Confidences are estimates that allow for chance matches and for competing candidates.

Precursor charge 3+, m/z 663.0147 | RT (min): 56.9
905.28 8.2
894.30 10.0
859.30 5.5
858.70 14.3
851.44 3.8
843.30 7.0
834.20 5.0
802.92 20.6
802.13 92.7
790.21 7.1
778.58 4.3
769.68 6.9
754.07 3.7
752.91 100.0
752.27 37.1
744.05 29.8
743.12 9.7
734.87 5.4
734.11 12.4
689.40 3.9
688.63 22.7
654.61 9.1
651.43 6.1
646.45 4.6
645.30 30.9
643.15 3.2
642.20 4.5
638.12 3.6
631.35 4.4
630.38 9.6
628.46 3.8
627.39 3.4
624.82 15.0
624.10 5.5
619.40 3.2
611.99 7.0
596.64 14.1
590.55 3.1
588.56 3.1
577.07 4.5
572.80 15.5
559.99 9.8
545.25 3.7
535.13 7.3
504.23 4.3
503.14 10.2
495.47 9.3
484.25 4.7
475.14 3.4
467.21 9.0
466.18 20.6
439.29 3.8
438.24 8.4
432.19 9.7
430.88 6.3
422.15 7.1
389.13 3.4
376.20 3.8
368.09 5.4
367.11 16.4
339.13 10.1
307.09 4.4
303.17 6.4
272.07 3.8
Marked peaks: b3+ at 272.07 | y2+ at 303.17 | b4-H2O+ at 367.11 | b4-H2O+ iso1 at 368.09 | y3+ at 432.19 | b5-H2O+ at 466.18 | b5+ at 484.25 | y6++ at 495.47 | y4+ at 503.14 | y4+ iso1 at 504.23 | y7++ at 559.99 | y12+++ at 572.80 | y13+++ at 596.64 | y8++ at 624.82 | y9++ at 688.63 | b11-H2O++ at 734.11 | b11++ at 743.12 | y10++ at 752.27 | b12++ at 778.58 | y11++ at 802.13 | y12++ at 858.70 | y13++ at 894.30
First choice: EAALVQQEEEK(+229.16)AEQR, very strong, 99%
PTMs: a TMT 6/10/11-plex tag on K11
Chemical formula: C80[13C]4H140N23[15N]O31
Theoretical neutral mass: 1986.0221 Da
Error: +0.1 ppm
Matched intensity: 47%
Bond coverage: 11 of 14
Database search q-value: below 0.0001
Protein match: Spliceosome associated factor 3, U4/U6 recycling protein (SART3, Q15020)
Protein's organism: Homo sapiens
Neutral mass: 1986.022 Da
Stretches of unproven order: E1-A2, E10-K11, Q14-R15

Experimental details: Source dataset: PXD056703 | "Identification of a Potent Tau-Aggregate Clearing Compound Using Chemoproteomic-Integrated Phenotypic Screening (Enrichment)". The sample originates from Homo sapiens. Conditions of this sample: strain: SH-SY5Y; material: cell lysate; extract: streptavidin enrichment of probe-labelled proteins. The proteins had been digested by trypsin. The peptide ions were fragmented by CID; the mass spectrometer was Orbitrap Fusion Lumos. Low-resolution MS/MS; allow 0.5 m/z on fragment masses.